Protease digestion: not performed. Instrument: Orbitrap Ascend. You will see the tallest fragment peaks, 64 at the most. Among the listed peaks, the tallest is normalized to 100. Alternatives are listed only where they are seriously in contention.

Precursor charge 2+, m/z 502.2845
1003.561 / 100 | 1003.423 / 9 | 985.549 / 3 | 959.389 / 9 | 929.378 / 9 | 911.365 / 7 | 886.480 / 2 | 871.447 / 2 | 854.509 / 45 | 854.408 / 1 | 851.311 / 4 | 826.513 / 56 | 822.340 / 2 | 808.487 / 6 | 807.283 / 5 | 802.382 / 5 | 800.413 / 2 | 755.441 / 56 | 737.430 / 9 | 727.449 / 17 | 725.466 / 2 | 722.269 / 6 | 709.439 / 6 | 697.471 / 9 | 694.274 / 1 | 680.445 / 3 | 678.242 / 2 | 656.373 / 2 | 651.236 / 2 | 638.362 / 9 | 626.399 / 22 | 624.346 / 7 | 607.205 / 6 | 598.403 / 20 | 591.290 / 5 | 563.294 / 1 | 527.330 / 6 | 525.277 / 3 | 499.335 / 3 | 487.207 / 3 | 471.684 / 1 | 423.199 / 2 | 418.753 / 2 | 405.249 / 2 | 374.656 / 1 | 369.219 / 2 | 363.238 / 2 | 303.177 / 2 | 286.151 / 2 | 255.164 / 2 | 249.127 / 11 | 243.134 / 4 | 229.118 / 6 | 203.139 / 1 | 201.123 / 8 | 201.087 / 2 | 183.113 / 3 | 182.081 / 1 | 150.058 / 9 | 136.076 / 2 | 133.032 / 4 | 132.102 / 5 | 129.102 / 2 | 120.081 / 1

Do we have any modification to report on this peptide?
Nope.

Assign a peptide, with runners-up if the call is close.
REKIVEVM - 0.95

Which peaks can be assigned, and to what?
150.058 y1 | 249.127 y2 | 286.151 b2 | 527.330 b4 | 626.399 b5 | 755.441 b6 | 854.509 b7 | 255.164 b4-H2O²⁺ | 737.430 b6-H2O | 369.219 b6-H2O²⁺ | 418.753 b7-H2O²⁺ | 499.335 a4 | 598.403 a5 | 727.449 a6 | 826.513 a7 | 1003.561 precursor

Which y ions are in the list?
y1 and y2.

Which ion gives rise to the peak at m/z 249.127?
At m/z 249.127 the ion is y2, which denotes the last 2 residues (VM), charge 1+.

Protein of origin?
Actin-related protein 2 (ACTR2, P61160), residues 120 to 127.